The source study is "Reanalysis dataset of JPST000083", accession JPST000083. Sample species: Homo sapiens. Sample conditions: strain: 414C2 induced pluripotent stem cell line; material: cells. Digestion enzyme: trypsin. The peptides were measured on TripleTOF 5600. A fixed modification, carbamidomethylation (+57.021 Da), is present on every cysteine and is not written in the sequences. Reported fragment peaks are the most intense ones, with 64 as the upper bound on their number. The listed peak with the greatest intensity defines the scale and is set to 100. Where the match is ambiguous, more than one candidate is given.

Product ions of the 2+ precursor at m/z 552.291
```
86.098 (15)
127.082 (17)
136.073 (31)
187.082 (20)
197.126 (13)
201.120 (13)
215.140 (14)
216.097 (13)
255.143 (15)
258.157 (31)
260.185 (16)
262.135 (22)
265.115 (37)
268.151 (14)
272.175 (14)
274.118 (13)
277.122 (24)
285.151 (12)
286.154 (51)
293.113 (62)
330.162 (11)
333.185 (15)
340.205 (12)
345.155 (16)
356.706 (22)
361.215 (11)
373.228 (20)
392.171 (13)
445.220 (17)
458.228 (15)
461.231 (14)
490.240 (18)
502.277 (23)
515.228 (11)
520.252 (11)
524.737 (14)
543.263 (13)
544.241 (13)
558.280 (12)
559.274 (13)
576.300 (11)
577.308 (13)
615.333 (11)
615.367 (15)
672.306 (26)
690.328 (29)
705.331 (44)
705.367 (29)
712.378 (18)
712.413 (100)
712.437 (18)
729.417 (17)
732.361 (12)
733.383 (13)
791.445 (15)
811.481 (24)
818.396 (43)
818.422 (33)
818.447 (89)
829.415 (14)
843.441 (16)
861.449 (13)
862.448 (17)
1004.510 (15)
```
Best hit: VWLSQEVDK, probability 0.99
Mods: none
Formula: C50H78N12O16
Theoretical neutral mass: 1102.5659 Da
Cleavages seen: 5 of 8
Protein match: Sperm-associated antigen 5 (SPAG5, Q96R06)
Organism: Homo sapiens
Order not fixed by the main ion series: S4-E6, D8-K9
Assignments: 262.135 -> y2+ +DK, 361.215 -> y3+ +V, 705.331 -> y6+ +SQE, 818.422 -> y7+ +L, 1004.510 -> y8+ +W, 286.154 -> b2+ +VW, 258.157 -> a2+, 86.098 -> L/I immonium